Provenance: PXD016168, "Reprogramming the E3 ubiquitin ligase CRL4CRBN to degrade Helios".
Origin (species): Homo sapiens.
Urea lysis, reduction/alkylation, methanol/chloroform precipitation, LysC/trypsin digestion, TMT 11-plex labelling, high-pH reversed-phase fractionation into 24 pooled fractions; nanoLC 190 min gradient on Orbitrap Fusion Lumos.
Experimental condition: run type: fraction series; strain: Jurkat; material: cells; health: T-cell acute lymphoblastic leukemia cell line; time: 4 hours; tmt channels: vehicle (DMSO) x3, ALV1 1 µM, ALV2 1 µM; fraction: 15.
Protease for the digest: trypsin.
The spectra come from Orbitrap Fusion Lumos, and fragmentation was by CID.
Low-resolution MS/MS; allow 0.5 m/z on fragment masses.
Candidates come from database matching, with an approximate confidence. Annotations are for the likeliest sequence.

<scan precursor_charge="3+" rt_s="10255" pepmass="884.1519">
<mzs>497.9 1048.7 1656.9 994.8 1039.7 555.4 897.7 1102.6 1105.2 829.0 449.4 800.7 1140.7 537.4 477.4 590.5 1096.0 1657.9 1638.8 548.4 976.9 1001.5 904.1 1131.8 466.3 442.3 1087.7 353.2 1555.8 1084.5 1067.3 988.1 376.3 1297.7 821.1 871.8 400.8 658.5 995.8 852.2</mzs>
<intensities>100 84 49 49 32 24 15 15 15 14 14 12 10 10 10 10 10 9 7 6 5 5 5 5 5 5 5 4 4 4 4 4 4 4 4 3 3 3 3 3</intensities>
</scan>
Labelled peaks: {"y7++": 497.9, "y17++": 1048.7, "b16": 1656.9, "y7": 994.8, "y17-H2O++": 1039.7, "b6": 555.4, "y6": 897.7, "y18++": 1105.2, "b16++": 829.0, "y6++": 449.4, "y5": 800.7, "y19++": 1140.7, "b6-H2O": 537.4, "y2": 477.4, "y3": 590.5, "y8 or y18-H2O++": 1096.0, "b16 iso1": 1657.9, "b16-H2O": 1638.8, "y8++": 548.4, "y19-H2O++": 1131.8, "b5": 442.3, "b21++": 1087.7, "b4-H2O": 353.2, "b15": 1555.8, "y1": 376.3, "b13": 1297.7, "y13++": 821.1, "y14++": 871.8, "y5++": 400.8, "y7 iso1": 995.8}
Peptide call: ASLVALPEQTASEEETPPPLLTK[TMT6plex]
Estimated confidence: very strong, 99%
PTMs: a TMT 6/10/11-plex tag on K23 | Calculated monoisotopic mass: 2649.4316 Da | Precursor error: +0.9 ppm | Cleavages seen: 13 of 22 | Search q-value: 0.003 | Protein: Apoptotic chromatin condensation inducer in the nucleus (ACIN1, Q9UKV3) | Location: 399-421